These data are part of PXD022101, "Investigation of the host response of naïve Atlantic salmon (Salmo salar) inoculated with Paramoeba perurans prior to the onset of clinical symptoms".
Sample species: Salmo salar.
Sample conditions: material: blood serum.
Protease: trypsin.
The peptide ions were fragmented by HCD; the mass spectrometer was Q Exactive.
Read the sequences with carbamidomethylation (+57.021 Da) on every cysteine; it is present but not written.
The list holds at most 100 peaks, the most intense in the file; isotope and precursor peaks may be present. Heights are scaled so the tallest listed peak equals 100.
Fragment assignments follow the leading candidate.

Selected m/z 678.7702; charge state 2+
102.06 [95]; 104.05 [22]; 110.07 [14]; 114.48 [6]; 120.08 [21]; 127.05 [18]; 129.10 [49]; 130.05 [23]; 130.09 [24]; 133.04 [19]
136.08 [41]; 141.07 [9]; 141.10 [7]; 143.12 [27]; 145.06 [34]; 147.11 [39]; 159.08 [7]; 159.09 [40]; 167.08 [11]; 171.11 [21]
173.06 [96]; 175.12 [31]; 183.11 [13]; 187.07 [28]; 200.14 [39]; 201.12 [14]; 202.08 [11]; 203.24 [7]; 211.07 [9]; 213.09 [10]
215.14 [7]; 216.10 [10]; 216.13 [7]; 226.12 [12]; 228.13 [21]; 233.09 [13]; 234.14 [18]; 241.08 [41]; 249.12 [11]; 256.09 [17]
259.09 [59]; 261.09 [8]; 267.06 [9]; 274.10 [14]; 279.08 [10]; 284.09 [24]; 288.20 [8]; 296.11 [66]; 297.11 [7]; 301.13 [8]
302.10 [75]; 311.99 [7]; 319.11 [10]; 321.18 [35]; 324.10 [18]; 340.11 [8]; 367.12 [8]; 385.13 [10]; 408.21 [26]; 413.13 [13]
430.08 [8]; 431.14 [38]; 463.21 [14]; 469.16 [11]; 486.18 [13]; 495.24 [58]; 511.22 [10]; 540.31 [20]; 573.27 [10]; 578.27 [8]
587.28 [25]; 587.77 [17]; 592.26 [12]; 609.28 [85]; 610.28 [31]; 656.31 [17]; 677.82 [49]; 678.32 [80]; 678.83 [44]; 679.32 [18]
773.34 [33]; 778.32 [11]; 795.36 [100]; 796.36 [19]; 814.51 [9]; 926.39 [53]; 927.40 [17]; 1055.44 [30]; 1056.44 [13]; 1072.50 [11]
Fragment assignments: 102.06 (immonium E); 104.05 (immonium M); 129.10 (y1-H2O); 130.09 (y1-NH3); 145.06 (a2); 147.11 (y1); 159.09 (immonium W); 173.06 (b2); 187.07 (int. GE); 202.08 (int. NS); 216.13 (y2-H2O); 233.09 (int. EM-CO); 234.14 (y2); 241.08 (int. EE-H2O); 259.09 (int. EE); 261.09 (int. EM); 274.10 (a3); 284.09 (b3-H2O); 301.13 (int. WN); 302.10 (b3); 321.18 (y3); 408.21 (y4); 413.13 (b4-H2O); 431.14 (b4); 495.24 (y5); 592.26 (y6-NH3); 609.28 (y6); 795.36 (y7); 796.36 (y7 isotope); 926.39 (y8); 927.40 (y8 isotope); 1055.44 (y9); 1056.44 (y9 isotope)
Putative peptide: DGEEMWNSSSSK, 0.99
Modified residues: none
Chemical formula: C54H81N15O24S
Precursor mass error: -3.0 ppm
Species: Salmo salar
Order not fixed by the main ion series: D1-G2